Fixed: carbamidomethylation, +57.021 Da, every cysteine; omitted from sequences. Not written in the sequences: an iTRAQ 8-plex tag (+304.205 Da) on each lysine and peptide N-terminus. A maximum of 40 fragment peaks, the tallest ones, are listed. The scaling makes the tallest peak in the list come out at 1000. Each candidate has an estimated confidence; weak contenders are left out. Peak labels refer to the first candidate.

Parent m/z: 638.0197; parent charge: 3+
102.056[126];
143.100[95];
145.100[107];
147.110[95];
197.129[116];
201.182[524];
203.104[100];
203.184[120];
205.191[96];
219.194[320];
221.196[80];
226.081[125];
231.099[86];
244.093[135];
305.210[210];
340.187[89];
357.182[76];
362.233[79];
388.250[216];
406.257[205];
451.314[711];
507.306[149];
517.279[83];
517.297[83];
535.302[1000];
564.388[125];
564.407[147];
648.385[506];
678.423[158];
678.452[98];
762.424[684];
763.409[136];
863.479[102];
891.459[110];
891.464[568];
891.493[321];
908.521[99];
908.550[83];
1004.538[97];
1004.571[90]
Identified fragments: 102.056 = Imm-E | 226.081 = int NE-H2O | 244.093 = int NE | 305.210 = whole tag | 406.257 = b1 | 451.314 = y1 | 507.306 = a2 | 517.297 = b2-H2O | 535.302 = b2 | 564.407 = y2 | 648.385 = b3 | 678.452 = y3 | 762.424 = b4 | 891.464 = b5 | 891.493 = y5-NH3 | 908.521 = y5 | 1004.571 = b6
Ranked matches:
1. TEINELTENLK, 99%
Mods: only the fixed ones
Theoretical neutral mass: 1911.0774 Da
Precursor mass error: -21.0 ppm
Explained intensity: 63%
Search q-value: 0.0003
Observed mass: 1911.037 Da
Order taken from the database: T7-E8

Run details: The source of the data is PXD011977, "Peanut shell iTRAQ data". Source species: Arachis hypogaea. Experimental condition: run type: fraction series; material: shell; extract: high-pH reversed-phase peptide fraction; itraq channels: mixed treatment conditions. The digestion used trypsin. Instrument: TripleTOF 5600.